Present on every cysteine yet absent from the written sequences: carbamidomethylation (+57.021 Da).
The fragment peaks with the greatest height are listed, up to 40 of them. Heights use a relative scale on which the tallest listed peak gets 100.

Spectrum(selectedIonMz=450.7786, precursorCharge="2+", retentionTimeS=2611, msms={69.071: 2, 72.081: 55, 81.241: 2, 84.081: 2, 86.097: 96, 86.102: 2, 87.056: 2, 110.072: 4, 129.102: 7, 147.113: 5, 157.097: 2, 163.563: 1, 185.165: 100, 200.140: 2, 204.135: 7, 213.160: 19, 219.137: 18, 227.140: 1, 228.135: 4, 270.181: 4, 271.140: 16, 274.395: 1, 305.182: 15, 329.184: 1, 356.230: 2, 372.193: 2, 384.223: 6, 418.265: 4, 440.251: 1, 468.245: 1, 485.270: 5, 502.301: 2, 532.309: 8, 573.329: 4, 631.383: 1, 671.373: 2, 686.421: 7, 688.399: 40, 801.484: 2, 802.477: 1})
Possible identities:
1. VIGVNLTGK: 99%
Monoisotopic mass: 899.5440 Da
Error: -1.5 ppm
Cleavages seen: 8 of 8
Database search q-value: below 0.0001
Organism: Drosophila melanogaster
Assigned peaks: Imm-V (72.08), Imm-K-17 (84.08), Imm-L/I (86.10), Imm-N (87.06), y1-18 (129.10), y1 (147.11), internal GV (157.10), a2 (185.17), internal NL-28 (200.14), y2 (204.14), b2 (213.16), internal NL (228.14), b3 (270.18), internal GVN (271.14), y3 (305.18), internal NLT (329.18), internal IGVN (384.22), y4 (418.27), y5 (532.31), y6 (631.38), y7-17 (671.37), y7 (688.40), y8 (801.48)

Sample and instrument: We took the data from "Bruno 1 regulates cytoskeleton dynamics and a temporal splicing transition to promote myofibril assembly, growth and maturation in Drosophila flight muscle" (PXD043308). Biological source: Drosophila melanogaster. Experimental condition: material: flight muscle. enzyme=trypsin. Mass spectrometer: Q Exactive HF. Fragmentation method: HCD.